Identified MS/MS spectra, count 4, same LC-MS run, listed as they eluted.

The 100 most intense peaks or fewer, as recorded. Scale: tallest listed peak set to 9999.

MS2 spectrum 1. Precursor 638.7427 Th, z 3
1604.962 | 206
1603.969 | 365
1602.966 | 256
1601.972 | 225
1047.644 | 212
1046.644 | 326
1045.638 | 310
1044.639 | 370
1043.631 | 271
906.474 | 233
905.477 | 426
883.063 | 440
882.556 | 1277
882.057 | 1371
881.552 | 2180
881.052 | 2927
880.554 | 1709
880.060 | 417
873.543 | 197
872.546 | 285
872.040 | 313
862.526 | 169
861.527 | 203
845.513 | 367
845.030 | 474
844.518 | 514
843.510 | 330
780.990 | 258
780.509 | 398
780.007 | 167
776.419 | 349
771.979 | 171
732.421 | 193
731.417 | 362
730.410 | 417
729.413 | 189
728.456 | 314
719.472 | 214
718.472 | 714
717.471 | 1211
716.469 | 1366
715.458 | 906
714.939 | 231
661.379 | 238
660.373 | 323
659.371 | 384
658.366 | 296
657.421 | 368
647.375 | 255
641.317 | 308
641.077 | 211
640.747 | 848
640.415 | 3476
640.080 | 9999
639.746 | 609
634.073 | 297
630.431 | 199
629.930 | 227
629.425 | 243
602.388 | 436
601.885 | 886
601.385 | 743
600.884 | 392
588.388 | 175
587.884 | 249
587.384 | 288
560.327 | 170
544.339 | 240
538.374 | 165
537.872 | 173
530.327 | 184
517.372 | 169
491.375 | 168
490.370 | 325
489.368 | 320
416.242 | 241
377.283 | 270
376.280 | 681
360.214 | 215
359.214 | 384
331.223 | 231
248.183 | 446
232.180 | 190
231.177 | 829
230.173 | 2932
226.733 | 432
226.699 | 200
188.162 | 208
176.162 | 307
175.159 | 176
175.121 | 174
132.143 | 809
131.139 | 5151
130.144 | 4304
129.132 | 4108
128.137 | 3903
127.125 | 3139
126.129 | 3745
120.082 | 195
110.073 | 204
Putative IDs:
* (+229.16)-EGLEALK(+229.16)PELK(+229.16) (fairly confident)
Precursor error: +13.4 ppm
Peaks accounted for: 126.13 [reporter ion], 127.13 [reporter ion], 128.14 [reporter ion], 129.13 [reporter ion], 130.14 [reporter ion], 131.14 [reporter ion], 132.14 [reporter ion isotope], 230.17 [whole tag], 231.18 [whole tag isotope], 232.18 [whole tag 2nd isotope], 331.22 [a1], 359.21 [b1], 376.28 [y1], 377.28 [y1 isotope], 416.24 [b2], 489.37 [y2], 601.39 [y3-NH3], 602.39 [y3-NH3 isotope], 658.37 [b4], 715.46 [y4], 729.41 [b5]

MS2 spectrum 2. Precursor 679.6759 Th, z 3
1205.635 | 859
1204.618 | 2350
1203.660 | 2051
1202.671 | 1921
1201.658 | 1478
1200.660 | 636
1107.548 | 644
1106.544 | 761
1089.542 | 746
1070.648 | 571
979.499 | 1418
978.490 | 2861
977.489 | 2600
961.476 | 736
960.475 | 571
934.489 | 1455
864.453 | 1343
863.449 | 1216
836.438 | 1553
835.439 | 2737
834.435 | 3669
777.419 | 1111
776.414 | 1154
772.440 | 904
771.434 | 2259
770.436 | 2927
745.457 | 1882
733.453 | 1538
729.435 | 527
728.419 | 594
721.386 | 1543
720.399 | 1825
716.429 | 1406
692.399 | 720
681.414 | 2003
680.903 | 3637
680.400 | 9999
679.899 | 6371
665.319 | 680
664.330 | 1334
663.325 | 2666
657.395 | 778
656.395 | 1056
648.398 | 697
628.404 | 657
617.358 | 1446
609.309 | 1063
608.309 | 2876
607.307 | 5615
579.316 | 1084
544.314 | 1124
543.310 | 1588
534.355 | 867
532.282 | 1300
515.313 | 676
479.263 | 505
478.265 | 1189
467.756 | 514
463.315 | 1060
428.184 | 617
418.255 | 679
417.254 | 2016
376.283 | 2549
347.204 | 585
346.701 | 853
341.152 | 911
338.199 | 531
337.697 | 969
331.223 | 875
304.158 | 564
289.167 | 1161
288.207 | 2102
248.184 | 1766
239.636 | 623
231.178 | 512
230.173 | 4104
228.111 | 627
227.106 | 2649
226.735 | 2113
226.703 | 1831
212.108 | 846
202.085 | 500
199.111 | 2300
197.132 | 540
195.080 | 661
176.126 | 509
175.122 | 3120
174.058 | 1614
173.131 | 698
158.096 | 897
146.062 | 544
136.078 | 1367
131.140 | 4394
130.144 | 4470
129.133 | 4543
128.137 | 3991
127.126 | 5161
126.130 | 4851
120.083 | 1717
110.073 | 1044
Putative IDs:
* (+229.16)-TM(+15.99)EINPENSIMDELR (confident)
Precursor error: +14.8 ppm
Peaks accounted for: 126.13 [reporter ion], 127.13 [reporter ion], 128.14 [reporter ion], 129.13 [reporter ion], 130.14 [reporter ion], 131.14 [reporter ion], 158.10 [y1-NH3], 175.12 [y1], 176.13 [y1 isotope], 230.17 [whole tag], 231.18 [whole tag isotope], 288.21 [y2], 331.22 [b1], 341.15 [internal NPE], 417.25 [y3], 418.26 [y3 isotope], 428.18 [internal PENS], 478.27 [b2], 479.26 [b2 isotope], 532.28 [y4], 543.31 [b3-CH4SO], 544.31 [b3-CH4SO isotope], 579.32 [a3], 607.31 [b3], 608.31 [b3 isotope], 609.31 [b3 2nd isotope], 656.40 [b4-CH4SO], 657.40 [b4-CH4SO isotope], 663.33 [y5], 664.33 [y5 isotope], 692.40 [a4], 720.40 [b4], 770.44 [b5-CH4SO], 771.43 [b5-CH4SO isotope], 772.44 [b5-CH4SO 2nd isotope], 776.41 [y6], 777.42 [y6 isotope], 834.44 [b5], 835.44 [b5 isotope], 836.44 [b5 2nd isotope], 863.45 [y7], 864.45 [y7 isotope], 960.48 [y8-NH3], 977.49 [y8], 978.49 [y8 isotope], 979.50 [y8 2nd isotope], 1106.54 [y9], 1107.55 [y9 isotope]

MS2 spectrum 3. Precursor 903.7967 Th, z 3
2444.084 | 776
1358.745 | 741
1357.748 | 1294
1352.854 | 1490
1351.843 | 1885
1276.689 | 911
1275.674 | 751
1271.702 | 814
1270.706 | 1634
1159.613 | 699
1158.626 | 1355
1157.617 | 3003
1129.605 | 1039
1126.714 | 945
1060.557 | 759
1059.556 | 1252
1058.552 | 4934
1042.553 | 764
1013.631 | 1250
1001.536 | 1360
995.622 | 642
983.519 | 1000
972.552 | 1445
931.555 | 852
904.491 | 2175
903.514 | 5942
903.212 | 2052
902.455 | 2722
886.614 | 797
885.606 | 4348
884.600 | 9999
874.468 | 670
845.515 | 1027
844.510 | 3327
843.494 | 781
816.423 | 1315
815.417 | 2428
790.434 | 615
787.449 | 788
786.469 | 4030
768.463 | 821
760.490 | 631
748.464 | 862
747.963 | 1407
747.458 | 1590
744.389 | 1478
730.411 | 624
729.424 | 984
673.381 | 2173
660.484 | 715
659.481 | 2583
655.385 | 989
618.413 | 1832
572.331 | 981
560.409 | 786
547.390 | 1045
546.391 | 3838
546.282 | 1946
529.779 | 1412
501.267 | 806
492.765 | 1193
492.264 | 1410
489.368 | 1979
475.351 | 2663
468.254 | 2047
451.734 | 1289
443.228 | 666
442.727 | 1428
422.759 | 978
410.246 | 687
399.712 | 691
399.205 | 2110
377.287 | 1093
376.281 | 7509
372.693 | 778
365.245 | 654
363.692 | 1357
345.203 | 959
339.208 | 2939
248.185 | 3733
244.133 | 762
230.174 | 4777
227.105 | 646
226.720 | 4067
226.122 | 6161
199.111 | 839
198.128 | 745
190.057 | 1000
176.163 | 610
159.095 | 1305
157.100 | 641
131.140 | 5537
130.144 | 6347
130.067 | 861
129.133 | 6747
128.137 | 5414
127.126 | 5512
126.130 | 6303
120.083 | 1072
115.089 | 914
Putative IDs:
* (+229.16)-DNLTLWTSDMQDESPEEIK(+229.16) (confident)
Precursor error: +15.7 ppm
Peaks accounted for: 126.13 [reporter ion], 127.13 [reporter ion], 128.14 [reporter ion], 129.13 [reporter ion], 130.14 [reporter ion], 131.14 [reporter ion], 159.10 [Imm-W], 230.17 [whole tag], 345.20 [b1], 376.28 [y1], 377.29 [y1 isotope], 422.76 [y5++], 489.37 [y2], 572.33 [b3], 618.41 [y3], 673.38 [b4], 747.46 [y4], 748.46 [y4 isotope], 768.46 [b5-H2O], 786.47 [b5], 844.51 [y5], 845.52 [y5 isotope], 972.55 [b6], 1157.62 [y8-H2O], 1158.63 [y8-H2O isotope], 1159.61 [y8-H2O 2nd isotope], 1275.67 [b9], 1276.69 [b9 isotope]

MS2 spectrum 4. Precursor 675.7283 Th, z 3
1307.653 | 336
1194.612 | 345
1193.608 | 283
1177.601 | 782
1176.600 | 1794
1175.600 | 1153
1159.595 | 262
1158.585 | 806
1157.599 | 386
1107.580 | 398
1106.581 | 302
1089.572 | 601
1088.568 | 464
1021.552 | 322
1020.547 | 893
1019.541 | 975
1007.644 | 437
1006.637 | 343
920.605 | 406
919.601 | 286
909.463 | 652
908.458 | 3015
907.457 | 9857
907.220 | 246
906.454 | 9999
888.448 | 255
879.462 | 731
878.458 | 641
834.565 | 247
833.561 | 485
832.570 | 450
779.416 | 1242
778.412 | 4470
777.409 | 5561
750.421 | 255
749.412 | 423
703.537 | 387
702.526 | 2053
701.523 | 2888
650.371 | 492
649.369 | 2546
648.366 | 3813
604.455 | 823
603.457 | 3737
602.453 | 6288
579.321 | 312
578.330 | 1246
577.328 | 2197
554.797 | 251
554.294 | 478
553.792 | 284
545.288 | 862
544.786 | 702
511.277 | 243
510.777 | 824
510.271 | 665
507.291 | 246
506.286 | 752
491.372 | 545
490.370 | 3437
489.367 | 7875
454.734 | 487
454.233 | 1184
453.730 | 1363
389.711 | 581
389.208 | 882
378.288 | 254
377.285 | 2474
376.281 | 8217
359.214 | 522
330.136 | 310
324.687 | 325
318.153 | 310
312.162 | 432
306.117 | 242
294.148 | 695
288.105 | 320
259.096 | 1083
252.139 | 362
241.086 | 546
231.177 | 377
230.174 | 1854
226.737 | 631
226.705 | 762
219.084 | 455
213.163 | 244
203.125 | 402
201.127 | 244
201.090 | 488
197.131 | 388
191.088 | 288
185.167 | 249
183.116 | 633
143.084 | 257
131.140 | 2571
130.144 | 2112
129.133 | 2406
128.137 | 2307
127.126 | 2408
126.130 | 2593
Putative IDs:
* (+229.16)-EFAAEEISSMVLIK(+229.16) (confident)
Precursor error: +17.8 ppm
Peaks accounted for: 126.13 [reporter ion], 127.13 [reporter ion], 128.14 [reporter ion], 129.13 [reporter ion], 130.14 [reporter ion], 131.14 [reporter ion], 143.08 [internal AA], 183.12 [internal IS-H2O], 185.17 [internal VL-CO], 191.09 [internal SM-CO], 201.09 [internal AE], 201.13 [internal IS], 213.16 [internal VL], 219.08 [internal SM], 230.17 [whole tag], 231.18 [whole tag isotope], 241.09 [internal EE-H2O], 259.10 [internal EE], 288.11 [internal SSM-H2O], 306.12 [internal SSM], 318.15 [internal SMV], 330.14 [internal AEE], 359.21 [b1], 376.28 [y1], 377.29 [y1 isotope], 378.29 [y1 2nd isotope], 489.37 [y2], 490.37 [y2 isotope], 491.37 [y2 2nd isotope], 506.29 [b2], 507.29 [b2 isotope], 577.33 [b3], 578.33 [b3 isotope], 602.45 [y3], 603.46 [y3 isotope], 604.46 [y3 2nd isotope], 648.37 [b4], 649.37 [b4 isotope], 650.37 [b4 2nd isotope], 701.52 [y4], 702.53 [y4 isotope], 703.54 [y4 2nd isotope], 749.41 [a5], 750.42 [a5 isotope], 777.41 [b5], 778.41 [b5 isotope], 779.42 [b5 2nd isotope], 832.57 [y5], 878.46 [a6], 888.45 [b6-H2O], 906.45 [b6], 907.46 [b6 isotope], 908.46 [b6 2nd isotope], 909.46 [b6 3rd isotope], 919.60 [y6], 1006.64 [y7], 1019.54 [b7], 1020.55 [b7 isotope], 1021.55 [b7 2nd isotope], 1088.57 [b8-H2O], 1089.57 [b8-H2O isotope], 1106.58 [b8], 1107.58 [b8 isotope], 1175.60 [b9-H2O], 1193.61 [b9], 1194.61 [b9 isotope]

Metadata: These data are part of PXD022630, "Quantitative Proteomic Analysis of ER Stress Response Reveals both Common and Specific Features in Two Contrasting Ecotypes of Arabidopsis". Sampled organism(s): Arabidopsis thaliana. Proteins were digested with trypsin. Mass spectrometer: Q Exactive. Fragmentation method: HCD.